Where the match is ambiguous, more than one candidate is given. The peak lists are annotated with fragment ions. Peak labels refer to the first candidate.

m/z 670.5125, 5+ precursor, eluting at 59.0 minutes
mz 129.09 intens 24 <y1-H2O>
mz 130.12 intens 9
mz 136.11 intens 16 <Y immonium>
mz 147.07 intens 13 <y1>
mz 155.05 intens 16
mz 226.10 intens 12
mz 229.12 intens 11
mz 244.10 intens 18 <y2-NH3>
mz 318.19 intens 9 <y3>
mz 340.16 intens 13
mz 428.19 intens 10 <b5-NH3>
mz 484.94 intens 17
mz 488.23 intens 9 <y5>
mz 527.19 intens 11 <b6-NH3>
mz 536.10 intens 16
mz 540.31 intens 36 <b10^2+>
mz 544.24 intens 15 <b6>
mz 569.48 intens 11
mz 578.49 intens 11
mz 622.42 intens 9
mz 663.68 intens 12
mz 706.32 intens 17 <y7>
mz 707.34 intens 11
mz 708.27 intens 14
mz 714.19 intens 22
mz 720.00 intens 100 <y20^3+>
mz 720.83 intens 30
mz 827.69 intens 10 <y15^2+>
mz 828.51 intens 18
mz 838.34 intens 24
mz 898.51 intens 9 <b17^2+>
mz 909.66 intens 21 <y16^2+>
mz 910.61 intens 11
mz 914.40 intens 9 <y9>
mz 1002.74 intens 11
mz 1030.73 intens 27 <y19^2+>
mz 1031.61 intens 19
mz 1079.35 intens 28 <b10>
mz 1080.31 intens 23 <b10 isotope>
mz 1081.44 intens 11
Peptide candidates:
1) SGNADVYENEIPGGQYTNLHFQAHSMGLGNK	99%
Modified residues: none
Chemical formula: C144H214N42O49S
Calculated monoisotopic mass: 3347.5266 Da
Error: -0.1 ppm
Order not fixed by the main ion series: S1-V6, Y7-E10, G13-Q15, N18-Q22, A23-H24, S25-M26, G27-L28, G29-N30

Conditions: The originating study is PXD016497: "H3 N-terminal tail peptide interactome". Sample source (organism): Xenopus laevis. Recorded for this sample: material: egg extract; extract: biotinylated H3.3 N-terminal tail peptide pull-down, streptavidin beads. The proteins were cleaved with trypsin. The measurements used Orbitrap Fusion as the mass spectrometer and HCD for fragmentation. Fragment tolerance: 0.5 m/z.